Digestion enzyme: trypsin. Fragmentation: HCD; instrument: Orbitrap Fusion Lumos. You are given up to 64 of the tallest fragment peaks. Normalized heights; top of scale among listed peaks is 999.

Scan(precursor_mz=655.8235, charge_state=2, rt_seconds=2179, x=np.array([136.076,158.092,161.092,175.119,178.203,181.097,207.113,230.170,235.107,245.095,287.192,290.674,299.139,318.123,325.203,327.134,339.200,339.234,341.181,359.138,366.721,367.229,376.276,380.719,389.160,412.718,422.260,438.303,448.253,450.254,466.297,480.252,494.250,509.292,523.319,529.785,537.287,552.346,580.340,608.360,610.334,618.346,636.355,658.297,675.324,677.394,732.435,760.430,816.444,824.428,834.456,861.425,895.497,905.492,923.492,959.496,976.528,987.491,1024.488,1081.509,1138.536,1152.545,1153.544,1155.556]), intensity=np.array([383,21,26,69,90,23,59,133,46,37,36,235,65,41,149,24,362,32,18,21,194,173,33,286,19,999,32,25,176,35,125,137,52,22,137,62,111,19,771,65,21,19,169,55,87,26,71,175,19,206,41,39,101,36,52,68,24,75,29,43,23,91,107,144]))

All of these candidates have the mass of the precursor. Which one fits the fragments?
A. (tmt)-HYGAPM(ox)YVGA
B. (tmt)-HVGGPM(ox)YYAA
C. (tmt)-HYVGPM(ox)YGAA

Candidate B: (tmt)-HVGGPM(ox)YYAA. b and y ions matched to peaks: 1 for A, 11 for B and 2 for C.

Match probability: 99%
Fragment assignments:
  161.092 y(2)
  367.229 b(1)
  466.297 b(2)
  523.319 b(3)
  580.340 b(4)
  677.394 b(5)
  339.200 b(5)(2+)
  824.428 b(6)
  412.718 b(6)(2+)
  987.491 b(7)
  494.250 b(7)(2+)
  760.430 b(6)-CH4SO
  923.492 b(7)-CH4SO
  339.234 a(1)
  438.303 a(2)
  552.346 a(4)
  959.496 a(7)
  207.113 internal YA-CO
  235.107 internal YA
  245.095 internal PM(ox)
  299.139 internal YY-CO
  327.134 internal YY
  359.138 internal GGPM(ox)
  136.076 imm. Y
  230.170 cleaved tag